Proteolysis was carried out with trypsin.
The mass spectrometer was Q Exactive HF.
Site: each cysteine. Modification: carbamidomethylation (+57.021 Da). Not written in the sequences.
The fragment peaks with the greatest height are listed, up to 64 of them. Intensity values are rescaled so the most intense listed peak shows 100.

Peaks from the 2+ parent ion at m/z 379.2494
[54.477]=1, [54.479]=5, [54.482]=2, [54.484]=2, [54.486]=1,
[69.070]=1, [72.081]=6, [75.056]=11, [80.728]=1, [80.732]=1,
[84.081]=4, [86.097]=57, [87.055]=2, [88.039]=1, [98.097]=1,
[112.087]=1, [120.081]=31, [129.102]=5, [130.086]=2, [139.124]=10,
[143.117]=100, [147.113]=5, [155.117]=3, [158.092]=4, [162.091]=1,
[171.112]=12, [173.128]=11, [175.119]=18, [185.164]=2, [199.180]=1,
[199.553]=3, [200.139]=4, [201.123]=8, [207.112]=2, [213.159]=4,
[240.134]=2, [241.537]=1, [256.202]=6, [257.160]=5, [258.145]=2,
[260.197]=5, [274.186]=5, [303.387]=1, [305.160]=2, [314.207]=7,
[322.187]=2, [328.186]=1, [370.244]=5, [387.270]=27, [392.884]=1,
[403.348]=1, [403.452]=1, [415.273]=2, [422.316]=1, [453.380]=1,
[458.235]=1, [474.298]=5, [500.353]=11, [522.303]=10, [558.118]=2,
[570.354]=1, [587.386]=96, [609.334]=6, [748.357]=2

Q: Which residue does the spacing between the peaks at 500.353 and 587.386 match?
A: Here the gap is 87.033, a match for serine (S) with its residue mass of 87.032.

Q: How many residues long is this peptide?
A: 7 residues in total.

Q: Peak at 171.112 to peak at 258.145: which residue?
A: That is a gap of 87.033, so it matches serine (S) (residue mass 87.032).

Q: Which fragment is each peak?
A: 72.081 -> immonium V; 86.097 -> immonium L/I; 112.087 -> immonium R-NH3; 143.117 -> a2; 158.092 -> y1-NH3; 171.112 -> b2; 173.128 -> internal-IS-CO; 175.119 -> y1; 185.164 -> internal-LV-CO; 201.123 -> internal-IS; 213.159 -> internal-LV; 240.134 -> b3-H2O; 257.160 -> y2-NH3; 258.145 -> b3; 274.186 -> y2; 314.207 -> internal-ISI; 370.244 -> prec-H2O^2; 387.270 -> y3; 500.353 -> y4; 570.354 -> y5-NH3; 587.386 -> y5

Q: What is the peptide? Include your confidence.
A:
  GISILVR, probability 0.95